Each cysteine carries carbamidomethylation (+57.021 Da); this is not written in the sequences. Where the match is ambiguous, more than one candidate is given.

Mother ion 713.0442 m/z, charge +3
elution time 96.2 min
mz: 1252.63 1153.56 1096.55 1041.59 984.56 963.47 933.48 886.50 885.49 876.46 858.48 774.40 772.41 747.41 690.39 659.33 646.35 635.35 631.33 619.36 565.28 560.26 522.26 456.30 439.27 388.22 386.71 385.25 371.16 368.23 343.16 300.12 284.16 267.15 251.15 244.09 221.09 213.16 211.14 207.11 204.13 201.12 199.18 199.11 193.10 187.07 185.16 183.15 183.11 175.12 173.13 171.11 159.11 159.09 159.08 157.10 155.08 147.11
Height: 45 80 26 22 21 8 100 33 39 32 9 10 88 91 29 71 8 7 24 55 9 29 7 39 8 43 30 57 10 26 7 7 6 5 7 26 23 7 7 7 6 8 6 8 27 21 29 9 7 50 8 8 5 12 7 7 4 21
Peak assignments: {"157.10": "internal GV", "159.08": "internal GE-CO", "175.12": "y1", "183.15": "internal PI-CO", "185.16": "internal VL-CO", "187.07": "internal GE", "193.10": "internal GY-CO", "211.14": "internal PI", "213.16": "internal VL", "221.09": "internal GY", "244.09": "internal GEG", "251.15": "b2", "368.23": "y3-NH3", "385.25": "y3", "386.71": "b7^2", "439.27": "y4-NH3", "456.30": "y4", "560.26": "b5", "619.36": "y5", "631.33": "b12^2", "659.33": "b6", "690.39": "y6", "747.41": "y7", "772.41": "b7", "876.46": "y8", "885.49": "b8", "933.48": "y9", "984.56": "b9", "1041.59": "b10", "1096.55": "y10", "1153.56": "y11", "1252.63": "y12"}
What it could be:
- HLDHGVLLVGYGEGAYAPIR (prob. 50%)
- HLDHGVLIVGYGEGAYAPIR (prob. 50%)
Observed mass: 2136.111 Da

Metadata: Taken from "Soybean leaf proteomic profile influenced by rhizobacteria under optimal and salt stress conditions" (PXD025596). Material from Glycine max was analysed. Experimental condition: material: leaf; setting: growth chamber, vermiculite; time: 28 days after planting. enzyme=trypsin. The experiment used Q Exactive HF as its mass spectrometer.